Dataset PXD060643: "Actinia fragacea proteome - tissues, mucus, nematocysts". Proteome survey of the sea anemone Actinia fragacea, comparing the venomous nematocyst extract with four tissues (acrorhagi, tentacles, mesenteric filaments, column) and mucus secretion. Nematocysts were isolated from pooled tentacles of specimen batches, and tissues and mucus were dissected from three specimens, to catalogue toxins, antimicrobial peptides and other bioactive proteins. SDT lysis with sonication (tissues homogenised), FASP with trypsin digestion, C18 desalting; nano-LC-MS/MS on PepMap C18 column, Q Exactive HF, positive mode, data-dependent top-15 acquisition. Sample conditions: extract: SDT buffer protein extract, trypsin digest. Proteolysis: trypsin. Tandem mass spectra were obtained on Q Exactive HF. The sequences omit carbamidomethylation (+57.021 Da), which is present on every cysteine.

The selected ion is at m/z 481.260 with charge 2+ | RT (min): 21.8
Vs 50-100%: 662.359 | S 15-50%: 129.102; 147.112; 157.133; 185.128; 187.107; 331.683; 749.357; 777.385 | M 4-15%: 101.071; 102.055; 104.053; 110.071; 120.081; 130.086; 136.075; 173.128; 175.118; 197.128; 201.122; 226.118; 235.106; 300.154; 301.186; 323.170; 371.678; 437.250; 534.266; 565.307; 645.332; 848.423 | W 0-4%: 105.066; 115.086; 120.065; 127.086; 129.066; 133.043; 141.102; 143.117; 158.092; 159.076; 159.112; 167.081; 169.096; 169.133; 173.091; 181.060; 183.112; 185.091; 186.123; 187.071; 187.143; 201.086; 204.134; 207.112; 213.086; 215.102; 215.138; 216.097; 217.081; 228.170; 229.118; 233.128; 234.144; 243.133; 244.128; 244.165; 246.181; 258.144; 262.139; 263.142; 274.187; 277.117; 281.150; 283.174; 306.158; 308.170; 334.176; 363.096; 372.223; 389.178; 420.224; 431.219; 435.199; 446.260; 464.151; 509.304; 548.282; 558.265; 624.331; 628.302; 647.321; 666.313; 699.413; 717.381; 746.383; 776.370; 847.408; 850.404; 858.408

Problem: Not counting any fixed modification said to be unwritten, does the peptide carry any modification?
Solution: No, nothing to report.

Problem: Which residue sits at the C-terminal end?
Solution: R, arginine.

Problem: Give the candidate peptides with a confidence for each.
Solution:
1. LADPQYVR [0.99]

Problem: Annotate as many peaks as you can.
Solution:
imm. Q	101.071
imm. Y	136.075
a2	157.133
y1-NH3	158.092
int AD-CO	159.076
y1	175.118
int DP-CO	185.091
b2	185.128
int AD	187.071
int DP	213.086
int PQ	226.118
y2	274.187
b3	300.154
y5-NH3++	323.170
y5++	331.683
int PQY	389.178
y3-NH3	420.224
y3	437.250
y4-NH3	548.282
y4	565.307
y5-NH3	645.332
y5	662.359
y6	777.385
y7	848.423

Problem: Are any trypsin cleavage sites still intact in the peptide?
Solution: None.

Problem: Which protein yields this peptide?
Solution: Branched-chain-amino-acid aminotransferase (LOC116306378, A0A6P8J2J0, Actinia tenebrosa), residues 108 to 115.

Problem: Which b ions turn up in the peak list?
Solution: b2 and b3.

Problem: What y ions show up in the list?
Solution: y1, y2, y3, y4, y5, y6 and y7.